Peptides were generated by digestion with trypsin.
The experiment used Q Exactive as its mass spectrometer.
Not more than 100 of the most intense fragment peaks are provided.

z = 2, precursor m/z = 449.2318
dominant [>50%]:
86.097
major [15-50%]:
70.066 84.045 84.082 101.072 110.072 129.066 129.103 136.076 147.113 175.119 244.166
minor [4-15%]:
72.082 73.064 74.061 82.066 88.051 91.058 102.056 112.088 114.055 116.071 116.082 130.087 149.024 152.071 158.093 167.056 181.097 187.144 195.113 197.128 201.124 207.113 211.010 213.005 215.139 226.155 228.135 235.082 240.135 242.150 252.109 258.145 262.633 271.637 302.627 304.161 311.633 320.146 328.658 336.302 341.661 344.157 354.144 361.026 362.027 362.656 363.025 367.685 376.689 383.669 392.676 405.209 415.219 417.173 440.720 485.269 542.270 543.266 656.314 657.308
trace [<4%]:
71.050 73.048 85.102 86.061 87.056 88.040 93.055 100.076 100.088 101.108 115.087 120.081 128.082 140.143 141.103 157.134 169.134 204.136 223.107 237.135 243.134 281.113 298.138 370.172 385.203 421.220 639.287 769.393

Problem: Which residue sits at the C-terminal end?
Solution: Arginine, symbol R.

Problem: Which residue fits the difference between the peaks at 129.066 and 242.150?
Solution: Measured gap 113.084 versus residue mass 113.084: a match to leucine or isoleucine (L/I).

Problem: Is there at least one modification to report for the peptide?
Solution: None to report.

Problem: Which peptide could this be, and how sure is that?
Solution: GALNHTER
Chance of being right: 99%

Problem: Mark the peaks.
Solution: 74.061 imm(T) | 84.045 imm(E-18) | 86.097 imm(L/I) | 87.056 imm(N) | 101.072 a2 | 102.056 imm(E) | 110.072 imm(H) | 112.088 imm(R-17) | 129.066 b2 | 158.093 y1-17 | 175.119 y1 | 242.150 b3 | 262.633 y4-18^2 | 271.637 y4^2 | 304.161 y2 | 320.146 y5-17^2 | 328.658 y5^2 | 376.689 y6-17^2 | 385.203 y6^2 | 405.209 y3 | 440.720 parent-17^2 | 542.270 y4 | 639.287 y5-17 | 656.314 y5 | 769.393 y6

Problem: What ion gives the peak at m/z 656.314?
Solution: That's y5 at m/z 656.314, in other words the last 5 residues (NHTER), charge 1+.

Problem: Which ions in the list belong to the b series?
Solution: b2 and b3.

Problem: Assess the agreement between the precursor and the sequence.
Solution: +2.9 ppm, based on a calculated m/z of 449.2305.

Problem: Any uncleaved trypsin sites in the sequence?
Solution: No missed sites.